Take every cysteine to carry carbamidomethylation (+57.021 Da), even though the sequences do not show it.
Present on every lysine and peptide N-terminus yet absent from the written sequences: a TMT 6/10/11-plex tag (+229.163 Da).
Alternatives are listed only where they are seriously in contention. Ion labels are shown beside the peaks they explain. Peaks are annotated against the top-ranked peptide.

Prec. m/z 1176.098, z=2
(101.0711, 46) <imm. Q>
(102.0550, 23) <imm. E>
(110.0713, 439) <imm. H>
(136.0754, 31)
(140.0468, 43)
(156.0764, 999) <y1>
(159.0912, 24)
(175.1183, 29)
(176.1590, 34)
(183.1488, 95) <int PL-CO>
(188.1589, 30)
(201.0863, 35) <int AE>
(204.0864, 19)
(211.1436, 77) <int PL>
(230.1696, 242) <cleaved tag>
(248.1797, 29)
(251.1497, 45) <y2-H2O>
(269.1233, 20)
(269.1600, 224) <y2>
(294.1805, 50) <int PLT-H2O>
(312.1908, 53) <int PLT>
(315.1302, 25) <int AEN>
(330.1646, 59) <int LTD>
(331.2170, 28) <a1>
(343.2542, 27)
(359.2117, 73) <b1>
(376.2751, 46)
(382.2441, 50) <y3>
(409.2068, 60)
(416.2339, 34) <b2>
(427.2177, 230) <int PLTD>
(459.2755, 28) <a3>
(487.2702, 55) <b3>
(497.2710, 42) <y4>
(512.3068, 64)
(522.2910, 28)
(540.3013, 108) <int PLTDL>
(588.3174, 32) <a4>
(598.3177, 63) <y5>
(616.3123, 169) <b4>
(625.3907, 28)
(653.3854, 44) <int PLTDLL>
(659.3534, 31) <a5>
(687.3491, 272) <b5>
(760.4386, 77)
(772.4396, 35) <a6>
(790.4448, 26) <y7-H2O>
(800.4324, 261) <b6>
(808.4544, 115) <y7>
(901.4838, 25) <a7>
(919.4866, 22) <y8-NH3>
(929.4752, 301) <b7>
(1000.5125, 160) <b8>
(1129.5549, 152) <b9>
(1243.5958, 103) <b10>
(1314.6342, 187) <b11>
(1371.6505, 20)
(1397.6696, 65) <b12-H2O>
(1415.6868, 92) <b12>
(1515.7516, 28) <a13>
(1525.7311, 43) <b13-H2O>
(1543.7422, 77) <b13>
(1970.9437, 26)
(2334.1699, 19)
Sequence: EGAEAIEAENATQPLTDLLH - very strong
Calculated monoisotopic mass: 2350.1855 Da; Cleavages seen: 18 of 19; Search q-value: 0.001; Cleavage: one end was not made by the enzyme

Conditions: Organism: Nematostella vectensis. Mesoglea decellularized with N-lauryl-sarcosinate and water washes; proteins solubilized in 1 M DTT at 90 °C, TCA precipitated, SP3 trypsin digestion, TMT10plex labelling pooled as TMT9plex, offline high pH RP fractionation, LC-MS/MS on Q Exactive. Conditions of this sample: material: decellularized mesoglea (extracellular matrix). Digestion enzyme: trypsin. The spectra were recorded on Q Exactive.